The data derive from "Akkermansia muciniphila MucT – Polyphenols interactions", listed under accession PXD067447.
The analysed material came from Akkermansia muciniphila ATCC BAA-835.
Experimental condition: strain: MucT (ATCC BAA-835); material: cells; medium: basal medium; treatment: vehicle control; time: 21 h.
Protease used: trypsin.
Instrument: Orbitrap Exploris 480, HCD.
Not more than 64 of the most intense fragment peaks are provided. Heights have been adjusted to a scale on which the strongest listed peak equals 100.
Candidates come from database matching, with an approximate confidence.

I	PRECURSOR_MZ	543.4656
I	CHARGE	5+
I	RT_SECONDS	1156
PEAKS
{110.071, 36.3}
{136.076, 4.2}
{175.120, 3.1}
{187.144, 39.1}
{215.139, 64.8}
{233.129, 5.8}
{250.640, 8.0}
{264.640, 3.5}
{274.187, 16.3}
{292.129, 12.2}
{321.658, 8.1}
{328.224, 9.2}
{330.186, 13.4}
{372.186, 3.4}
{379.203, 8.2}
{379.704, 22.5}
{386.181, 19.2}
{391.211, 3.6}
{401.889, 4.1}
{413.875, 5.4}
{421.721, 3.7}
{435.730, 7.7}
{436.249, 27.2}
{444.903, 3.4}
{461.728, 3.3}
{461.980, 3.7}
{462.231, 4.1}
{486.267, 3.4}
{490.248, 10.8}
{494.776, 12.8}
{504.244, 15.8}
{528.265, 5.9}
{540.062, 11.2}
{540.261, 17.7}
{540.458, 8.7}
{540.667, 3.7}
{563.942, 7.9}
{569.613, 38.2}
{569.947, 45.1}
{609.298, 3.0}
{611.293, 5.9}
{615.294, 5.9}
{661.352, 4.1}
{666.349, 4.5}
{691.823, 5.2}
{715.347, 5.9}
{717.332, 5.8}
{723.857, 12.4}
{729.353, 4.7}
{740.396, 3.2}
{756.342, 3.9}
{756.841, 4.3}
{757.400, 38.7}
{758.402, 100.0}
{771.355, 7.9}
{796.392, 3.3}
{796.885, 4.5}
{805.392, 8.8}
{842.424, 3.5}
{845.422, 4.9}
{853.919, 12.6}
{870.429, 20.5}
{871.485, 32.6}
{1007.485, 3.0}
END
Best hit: RFSHNEVHPYDEVDWTRRDVR (99%)
Modifications: none
Precursor error: +0.4 ppm
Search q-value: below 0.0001
From protein: Vitamin B12-dependent ribonucleotide reductase (Amuc_1970, B2UNR7)
Order not fixed by the main ion series: R1-S3, V13-D14, W15-D19
Ions assigned:
| m/z | ion |
|---|---|
| 110.071 | Imm-H |
| 136.076 | Imm-Y |
| 175.120 | y1 |
| 264.640 | b4^2 |
| 274.187 | y2 |
| 321.658 | b5^2 |
| 330.186 | y7^3 |
| 372.186 | y3-NH3 |
| 386.181 | b6^2 |
| 391.211 | b3 |
| 486.267 | y7-NH3^2 |
| 494.776 | y7^2 |
| 504.244 | b8^2 |
| 528.265 | b4 |
| 540.062 | p-NH3^5 |
| 540.261 | p-NH3^5+i |
| 540.458 | p-NH3^5+2i |
| 569.613 | y13^3 |
| 569.947 | y13^3+i |
| 615.294 | y14^3 |
| 666.349 | y10^2 |
| 691.823 | b11^2 |
| 715.347 | y11-NH3^2 |
| 723.857 | y11^2 |
| 729.353 | y17^3 |
| 756.342 | b12^2 |
| 756.841 | b12^2+i |
| 771.355 | b6 |
| 796.392 | y12-H2O^2 |
| 796.885 | y12-NH3^2 |
| 805.392 | y12^2 |
| 842.424 | a7 |
| 853.919 | y13^2 |
| 870.429 | b7 |
| 1007.485 | b8 |